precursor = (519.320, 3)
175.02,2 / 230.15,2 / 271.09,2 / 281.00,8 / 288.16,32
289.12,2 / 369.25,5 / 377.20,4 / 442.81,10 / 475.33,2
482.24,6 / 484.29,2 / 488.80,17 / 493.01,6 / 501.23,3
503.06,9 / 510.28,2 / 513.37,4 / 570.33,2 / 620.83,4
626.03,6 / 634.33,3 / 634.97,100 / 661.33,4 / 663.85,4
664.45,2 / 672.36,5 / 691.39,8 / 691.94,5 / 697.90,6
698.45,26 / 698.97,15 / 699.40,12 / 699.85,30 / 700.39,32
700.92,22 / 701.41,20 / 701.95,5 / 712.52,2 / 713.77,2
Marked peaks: 175.02 y1 | 288.16 y2 | 672.36 y6 | 442.81 b2²⁺ | 570.33 b5²⁺ | 634.97 b6²⁺ | 691.39 b7²⁺
Best candidate: [+304.2071]-K[+304.2071]FPASELR, 99%
Molecular formula: C59[13C]14H120N14[15N]4O18
Calculated monoisotopic mass: 1554.9379 Da
Share of listed intensity explained: 36%
Source protein: Aspartate-semialdehyde dehydrogenase (asd, A0A291Q8I2)
Location: 24-31
Precursor neutral mass: 1554.938 Da
Stretches of unproven order: K1-F2, P3-S5

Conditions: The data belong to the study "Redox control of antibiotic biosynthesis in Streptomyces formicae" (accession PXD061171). The sample derives from Streptomyces formicae. Sample conditions: material: whole-cell biomass; medium: SFM agar; time: 5 days growth. Enzyme used for proteolysis: trypsin. Acquired on Orbitrap Eclipse with CID. MS2 resolution: low (0.5 m/z tolerance).